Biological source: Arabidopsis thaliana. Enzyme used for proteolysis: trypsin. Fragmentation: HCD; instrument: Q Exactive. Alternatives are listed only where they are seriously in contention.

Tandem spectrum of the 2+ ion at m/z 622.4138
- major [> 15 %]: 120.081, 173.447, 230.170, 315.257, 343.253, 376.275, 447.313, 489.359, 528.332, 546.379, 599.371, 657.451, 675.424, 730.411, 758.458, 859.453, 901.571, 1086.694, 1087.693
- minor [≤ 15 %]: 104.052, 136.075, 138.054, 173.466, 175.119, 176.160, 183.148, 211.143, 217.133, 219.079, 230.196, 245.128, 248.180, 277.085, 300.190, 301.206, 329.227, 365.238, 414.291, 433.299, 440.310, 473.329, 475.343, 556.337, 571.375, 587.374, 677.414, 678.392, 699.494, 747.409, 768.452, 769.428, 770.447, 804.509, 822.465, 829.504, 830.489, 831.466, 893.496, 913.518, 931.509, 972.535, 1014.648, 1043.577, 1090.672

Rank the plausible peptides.
[TMT6plex]-LPFPIAK[TMT6plex] (highly likely); or [TMT6plex]-LPFPLAK[TMT6plex] (less likely)

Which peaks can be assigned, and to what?
m/z 376.275: y1
m/z 447.313: y2
m/z 657.451: y4
m/z 329.227: y4++
m/z 804.509: y5
m/z 901.571: y6
m/z 343.253: b1
m/z 440.310: b2
m/z 587.374: b3
m/z 315.257: a1
m/z 120.081: F immonium
m/z 230.170: cleaved tag

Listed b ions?
b1, b2 and b3.

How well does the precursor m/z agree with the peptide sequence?
The calculated m/z comes out at 622.4126, for an error of +2.0 ppm.